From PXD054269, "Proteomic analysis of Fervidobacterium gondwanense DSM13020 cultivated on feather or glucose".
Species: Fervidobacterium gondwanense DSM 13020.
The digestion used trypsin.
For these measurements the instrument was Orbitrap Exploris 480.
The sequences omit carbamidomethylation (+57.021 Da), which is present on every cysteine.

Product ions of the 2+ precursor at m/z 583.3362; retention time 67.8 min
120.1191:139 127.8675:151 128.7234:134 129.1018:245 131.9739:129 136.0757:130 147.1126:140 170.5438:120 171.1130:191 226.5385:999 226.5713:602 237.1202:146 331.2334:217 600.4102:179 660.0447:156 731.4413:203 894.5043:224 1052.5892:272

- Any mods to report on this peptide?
  No.

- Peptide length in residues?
  Length: 11 residues.

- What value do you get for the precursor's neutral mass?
  (m/z − 1.00728) × 2 = 1164.658 Da.

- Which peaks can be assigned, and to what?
  147.1126 (y1 +K), 331.2334 (y3 +LA), 600.4102 (y6 +VAV), 731.4413 (y7 +M), 894.5043 (y8 +Y), 1052.5892 (y10 +GT), 171.1130 (b2 +IG), 129.1018 (y1-H2O), 136.0757 (immonium Y)

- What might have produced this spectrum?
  {"IGTYMVAVLAK": "99%"}

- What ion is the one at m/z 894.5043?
  m/z 894.5043 is due to y8, that is, the last 8 residues (YMVAVLAK), charge 1+.